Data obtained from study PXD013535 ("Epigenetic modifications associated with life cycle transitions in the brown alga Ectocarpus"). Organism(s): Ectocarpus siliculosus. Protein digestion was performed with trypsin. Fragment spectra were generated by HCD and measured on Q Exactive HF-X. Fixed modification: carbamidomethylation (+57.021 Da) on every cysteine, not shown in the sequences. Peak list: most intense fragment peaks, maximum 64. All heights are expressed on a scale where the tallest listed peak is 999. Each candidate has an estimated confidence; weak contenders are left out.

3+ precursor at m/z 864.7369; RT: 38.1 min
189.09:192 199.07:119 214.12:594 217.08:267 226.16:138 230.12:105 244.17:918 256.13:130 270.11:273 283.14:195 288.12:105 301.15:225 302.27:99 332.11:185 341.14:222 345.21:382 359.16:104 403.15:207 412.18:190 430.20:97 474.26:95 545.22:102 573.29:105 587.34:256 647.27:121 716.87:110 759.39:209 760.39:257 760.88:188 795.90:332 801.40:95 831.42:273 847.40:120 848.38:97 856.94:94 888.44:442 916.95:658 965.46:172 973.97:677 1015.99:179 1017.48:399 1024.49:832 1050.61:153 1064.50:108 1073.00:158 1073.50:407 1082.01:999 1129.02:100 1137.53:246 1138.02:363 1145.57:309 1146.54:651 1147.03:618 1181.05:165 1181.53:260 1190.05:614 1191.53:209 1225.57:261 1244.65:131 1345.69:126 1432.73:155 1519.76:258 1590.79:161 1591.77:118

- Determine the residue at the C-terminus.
  The residue is lysine (K).

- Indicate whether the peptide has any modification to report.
  None.

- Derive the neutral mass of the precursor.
  2591.189 Da, from (m/z − 1.00728) × 3.

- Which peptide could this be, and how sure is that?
  AAASEDTNGNAASSTVKEEGDLETPK (confidence 0.99)

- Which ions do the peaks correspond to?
  y(21)(2+) 1082.01 | y(2) 244.17 | y(20)(2+) 1024.49 | y(19)(2+) 973.97 | y(18)(2+) 916.95 | y(22)(2+) 1146.54 | y(23)(2+) 1190.05 | b(3) 214.12 | y(8) 888.44 | y(21)-17(2+) 1073.50 | y(9) 1017.48 | y(3) 345.21 | y(22)-17(2+) 1138.02 | y(15)(2+) 795.90 | y(10) 1145.57 | internal ASE-18 270.11 | y(16)(2+) 831.42 | internal SE 217.08 | y(24)(2+) 1225.57 | y(23)-17(2+) 1181.53 | y(14) 1519.76 | y(14)(2+) 760.39 | y(5) 587.34 | y(22)-18(2+) 1137.53 | b(4) 301.15 | y(7) 759.39 | internal ASED 403.15 | b(4)-18 283.14 | internal ST 189.09 | b(5)-18 412.18 | y(20)-17(2+) 1015.99 | y(19)-17(2+) 965.46 | y(23)-18(2+) 1181.05 | y(15) 1590.79 | y(21)-18(2+) 1073.00 | y(13) 1432.73 | y(2)-18 226.16 | y(11) 1244.65 | y(12) 1345.69 | internal SE-18 199.07 | y(13)(2+) 716.87 | y(10)(2+) 573.29 | internal AAS 230.12 | internal ASE 288.12 | internal AASE 359.16 | b(6) 545.22 | b(5) 430.20 | y(4) 474.26

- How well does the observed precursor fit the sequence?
  The calculated value is m/z 864.7351, and the resulting error is +2.1 ppm.

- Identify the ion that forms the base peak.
  That peak, m/z 1082.01, is y(21)(2+): the last 21 residues (DTNGNAASSTVKEEGDLETPK), charge 2+.

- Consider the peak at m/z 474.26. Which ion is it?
  You are looking at y(4) at m/z 474.26, which corresponds to the last 4 residues (ETPK), charge 1+.

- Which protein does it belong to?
  Nop domain-containing protein (Esi_0333_0005, D7FXU6), residues 465 to 490.